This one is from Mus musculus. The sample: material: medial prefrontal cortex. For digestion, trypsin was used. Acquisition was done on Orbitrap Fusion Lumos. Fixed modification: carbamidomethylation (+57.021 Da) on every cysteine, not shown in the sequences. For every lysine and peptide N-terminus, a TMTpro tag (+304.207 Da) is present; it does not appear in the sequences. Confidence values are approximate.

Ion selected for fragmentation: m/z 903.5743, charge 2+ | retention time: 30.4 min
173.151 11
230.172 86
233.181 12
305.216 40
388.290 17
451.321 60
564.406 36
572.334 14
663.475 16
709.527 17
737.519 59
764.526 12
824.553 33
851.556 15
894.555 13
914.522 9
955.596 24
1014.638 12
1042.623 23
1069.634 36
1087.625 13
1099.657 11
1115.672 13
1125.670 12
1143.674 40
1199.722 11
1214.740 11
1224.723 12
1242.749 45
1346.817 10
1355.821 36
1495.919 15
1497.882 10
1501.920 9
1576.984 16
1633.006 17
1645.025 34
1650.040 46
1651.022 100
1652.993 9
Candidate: KSMSTVIK - 0.50; else KSMSTVLK - 0.50
Leucine and isoleucine cannot be told apart here.
Observed mass: 1805.134 Da
What each peak is for the leading candidate: 451.321 y1, 564.406 y2, 663.475 y3, 764.526 y4, 851.556 y5, 1069.634 y7, 737.519 b1, 824.553 b2, 955.596 b3, 1042.623 b4, 1143.674 b5, 572.334 b5^2, 1242.749 b6, 1355.821 b7, 1125.670 b5-H2O, 1224.723 b6-H2O, 709.527 a1, 1115.672 a5, 1214.740 a6, 894.555 precursor-H2O^2, 305.216 tag ion